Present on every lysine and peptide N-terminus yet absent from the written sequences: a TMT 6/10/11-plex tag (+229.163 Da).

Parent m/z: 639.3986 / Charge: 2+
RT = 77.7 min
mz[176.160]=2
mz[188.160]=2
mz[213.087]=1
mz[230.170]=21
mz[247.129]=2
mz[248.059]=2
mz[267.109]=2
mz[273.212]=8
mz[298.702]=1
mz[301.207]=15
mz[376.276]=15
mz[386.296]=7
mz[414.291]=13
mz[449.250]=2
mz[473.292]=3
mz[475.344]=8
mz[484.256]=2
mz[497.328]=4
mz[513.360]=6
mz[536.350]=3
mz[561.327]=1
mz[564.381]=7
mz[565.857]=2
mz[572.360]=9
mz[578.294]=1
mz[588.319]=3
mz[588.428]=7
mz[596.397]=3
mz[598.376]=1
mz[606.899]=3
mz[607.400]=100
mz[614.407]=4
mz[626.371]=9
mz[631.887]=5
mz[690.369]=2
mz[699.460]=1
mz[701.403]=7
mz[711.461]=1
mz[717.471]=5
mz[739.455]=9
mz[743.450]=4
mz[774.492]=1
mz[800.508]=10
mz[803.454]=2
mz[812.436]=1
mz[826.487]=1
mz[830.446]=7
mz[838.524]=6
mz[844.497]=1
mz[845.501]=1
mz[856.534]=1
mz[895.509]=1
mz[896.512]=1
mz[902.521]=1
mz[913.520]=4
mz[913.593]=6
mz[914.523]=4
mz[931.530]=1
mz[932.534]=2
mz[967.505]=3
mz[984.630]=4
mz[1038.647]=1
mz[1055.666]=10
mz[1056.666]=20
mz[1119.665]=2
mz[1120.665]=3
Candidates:
1. ALM[+15.9949]ELVK (confidence 99%)
PTMs: oxidation on M3
Molecular formula: C52[13C]8H106N10[15N]2O15S
Calculated monoisotopic mass: 1276.7830 Da
Error: -0.3 ppm
Bond coverage: 6 of 6
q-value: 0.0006
Source protein: Delta-1-pyrroline-5-carboxylate synthase (P5CS, Q9VNW6)
Species: Drosophila melanogaster
Observed mass: 1276.783 Da
Residues the ladder does not order: none
Fragment ions:
230.170	tag ion
273.212	a1
301.207	b1
376.276	y1
386.296	a2
414.291	b2
475.344	y2
497.328	b3-CH4SO
561.327	b3
588.428	y3
607.400	prec-CH4SO++
626.371	b4-CH4SO
690.369	b4
699.460	y4-H2O
717.471	y4
739.455	b5-CH4SO
800.508	y5-CH4SO
803.454	b5
838.524	b6-CH4SO
902.521	b6
913.593	y6-CH4SO

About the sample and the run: This sample is of Drosophila melanogaster origin. Sample conditions: run type: fraction series; strain: w1118; material: thorax (skeletal muscle), male; mixed conditions: age 1 week and 8 weeks; fraction: 9. Proteolysis was carried out with trypsin. Tandem mass spectra were obtained on Orbitrap Fusion by means of HCD fragmentation.